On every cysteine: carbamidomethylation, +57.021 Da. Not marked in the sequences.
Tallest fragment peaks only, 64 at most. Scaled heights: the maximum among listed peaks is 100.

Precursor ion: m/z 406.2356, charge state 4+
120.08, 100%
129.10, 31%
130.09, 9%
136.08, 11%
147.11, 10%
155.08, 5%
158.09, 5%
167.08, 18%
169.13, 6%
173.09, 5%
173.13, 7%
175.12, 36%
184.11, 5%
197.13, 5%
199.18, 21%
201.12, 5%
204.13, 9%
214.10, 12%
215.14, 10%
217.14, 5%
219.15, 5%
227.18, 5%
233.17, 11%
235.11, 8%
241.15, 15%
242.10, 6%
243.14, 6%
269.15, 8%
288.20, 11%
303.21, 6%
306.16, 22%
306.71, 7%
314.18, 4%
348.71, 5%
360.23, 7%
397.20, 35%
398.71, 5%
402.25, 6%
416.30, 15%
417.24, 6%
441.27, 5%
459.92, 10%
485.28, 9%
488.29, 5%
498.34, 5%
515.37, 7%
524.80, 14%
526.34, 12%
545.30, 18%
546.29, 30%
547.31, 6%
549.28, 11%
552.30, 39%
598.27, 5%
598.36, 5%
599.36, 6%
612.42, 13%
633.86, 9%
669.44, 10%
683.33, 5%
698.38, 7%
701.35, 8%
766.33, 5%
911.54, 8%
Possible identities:
- LLEAFHNQGPVIKR	near certain
Mods: none | Molecular formula: C74H120N22O19 | Mass error: +2.0 ppm | Share of listed intensity explained: 35% | Bonds covered: 10 of 13 | Protein match: Small ribosomal subunit protein uS7m (MRPS7, Q9Y2R9) | Organism: Homo sapiens | Observed mass: 1620.913 Da
Peaks accounted for: 120.08 immonium F, 158.09 y1-17, 175.12 y1, 199.18 a2, 227.18 b2, 303.21 y2, 306.71 y5^2, 416.30 y3, 498.34 y4-17, 515.37 y4, 524.80 y9^2, 612.42 y5, 633.86 y11^2, 669.44 y6, 698.38 y12^2, 911.54 y8

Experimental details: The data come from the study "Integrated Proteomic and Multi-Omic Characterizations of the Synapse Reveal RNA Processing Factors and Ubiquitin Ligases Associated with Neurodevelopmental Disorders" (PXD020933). Organisms in this study: Homo sapiens and Mus musculus. Experimental condition: strain: hiPSC-derived induced neurons; material: induced neurons; time: 3 weeks; extract: postsynaptic density fraction. The digesting enzyme was trypsin. Spectra were acquired by HCD fragmentation; the instrument was Q Exactive.